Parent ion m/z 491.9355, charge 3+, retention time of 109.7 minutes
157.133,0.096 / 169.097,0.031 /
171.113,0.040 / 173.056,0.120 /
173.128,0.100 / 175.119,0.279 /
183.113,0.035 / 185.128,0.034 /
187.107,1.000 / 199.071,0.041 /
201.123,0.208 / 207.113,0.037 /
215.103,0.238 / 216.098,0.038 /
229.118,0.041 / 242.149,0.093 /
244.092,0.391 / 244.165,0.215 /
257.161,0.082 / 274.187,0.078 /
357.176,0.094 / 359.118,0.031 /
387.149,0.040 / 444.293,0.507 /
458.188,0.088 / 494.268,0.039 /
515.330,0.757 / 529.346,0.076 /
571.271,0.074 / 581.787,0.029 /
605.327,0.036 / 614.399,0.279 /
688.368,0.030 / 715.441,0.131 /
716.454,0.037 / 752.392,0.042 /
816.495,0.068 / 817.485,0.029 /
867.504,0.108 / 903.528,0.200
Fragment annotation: y1 (175.119) | y2 (274.187) | y4 (444.293) | y5 (515.330) | y6 (614.399) | y7 (715.441) | y8 (816.495) | y9 (903.528) | b2 (215.103) | b4 (387.149) | b5 (458.188) | b6 (571.271) | y2-NH3 (257.161) | a2 (187.107) | int(AI-CO) (157.133) | int(VA) (171.113) | int(DG) (173.056) | int(IS-CO) (173.128) | int(IS-H2O) (183.113) | int(AI) (185.128) | int(IS) (201.123) | int(GAI) (242.149) | int(DGA) (244.092) | int(DGAI) (357.176)
Interpretation: DVDGAISTTVAGIVR (99%)
Modifications: none
Intensity explained: 85%
From protein: SPFH domain/band 7 family protein (SPO2617, Q5LQ79)
Observed mass: 1472.785 Da

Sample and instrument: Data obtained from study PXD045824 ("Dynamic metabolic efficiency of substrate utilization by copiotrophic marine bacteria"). The study's record names Alteromonas macleodii and Ruegeria pomeroyi DSS-3. The sample: strain: DSS-3; material: cells; medium: acetate. Cleavage enzyme: trypsin. What were the spectra measured on? Orbitrap Fusion.